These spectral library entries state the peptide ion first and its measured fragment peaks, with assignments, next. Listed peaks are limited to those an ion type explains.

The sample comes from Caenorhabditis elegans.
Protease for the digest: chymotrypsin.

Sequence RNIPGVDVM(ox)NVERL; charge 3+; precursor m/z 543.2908
155.081 = 2 = internal-PG, 200.139 = 2 = internal-NI-CO,
228.134 = 3 = internal-NI, 247.111 = 2 = internal-VM(ox),
254.125 = 2 = b2-NH3, 254.150 = 2 = internal-PGV,
262.085 = 2 = internal-M(ox)N, 271.152 = 4 = b2,
271.176 = 3 = y2-NH3, 288.203 = 10 = y2,
356.241 = 18 = a3, 361.153 = 2 = internal-VM(ox)N,
367.235 = 2 = internal-IPGV, 369.177 = 15 = internal-PGVD,
384.236 = 25 = b3, 417.246 = 19 = y3,
510.315 = 5 = a5, 516.314 = 11 = y4,
538.310 = 42 = b5, 609.383 = 16 = a6,
613.331 = 5 = y5-NH3, 630.358 = 36 = y5,
637.378 = 15 = b6, 713.395 = 31 = y6-CH4SO,
735.380 = 4 = b7-NH3, 752.405 = 100 = b7,
760.367 = 4 = y6-NH3, 777.393 = 23 = y6,
812.463 = 7 = y7-CH4SO, 851.474 = 12 = b8,
876.461 = 4 = y7, 927.491 = 9 = y8-CH4SO,
991.487 = 5 = y8
Certainty: 0.99